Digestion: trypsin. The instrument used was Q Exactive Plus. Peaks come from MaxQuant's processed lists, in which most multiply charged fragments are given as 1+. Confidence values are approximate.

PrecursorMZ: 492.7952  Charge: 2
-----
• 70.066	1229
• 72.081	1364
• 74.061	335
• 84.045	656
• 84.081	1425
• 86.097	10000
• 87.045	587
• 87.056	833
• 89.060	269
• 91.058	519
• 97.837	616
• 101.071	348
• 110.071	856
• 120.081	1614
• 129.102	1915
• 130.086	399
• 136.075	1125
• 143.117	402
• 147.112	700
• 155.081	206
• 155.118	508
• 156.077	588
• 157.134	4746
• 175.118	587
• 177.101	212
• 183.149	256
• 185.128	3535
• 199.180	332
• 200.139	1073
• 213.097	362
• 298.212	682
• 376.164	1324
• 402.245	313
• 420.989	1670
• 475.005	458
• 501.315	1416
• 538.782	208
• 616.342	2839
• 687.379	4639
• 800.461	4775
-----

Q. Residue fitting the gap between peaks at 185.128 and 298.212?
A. The interval measures 113.084 and matches leucine or isoleucine (L/I), residue mass 113.084.

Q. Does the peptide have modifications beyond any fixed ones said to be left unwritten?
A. Nope.

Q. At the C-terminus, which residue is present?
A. It is arginine (R).

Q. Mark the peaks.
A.
175.118 → y1 +R
402.245 → y3 +NL
501.315 → y4 +V
616.342 → y5 +D
687.379 → y6 +A
800.461 → y7 +L
185.128 → b2 +AL
298.212 → b3 +L
157.134 → a2
72.081 → imm(V)
86.097 → imm(L/I)
87.056 → imm(N)

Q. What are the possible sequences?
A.
#1 ALLADVNLR 0.99

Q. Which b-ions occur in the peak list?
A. b2 and b3.

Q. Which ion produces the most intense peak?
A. m/z 86.097 represents imm(L/I), namely the immonium ion of leucine or isoleucine.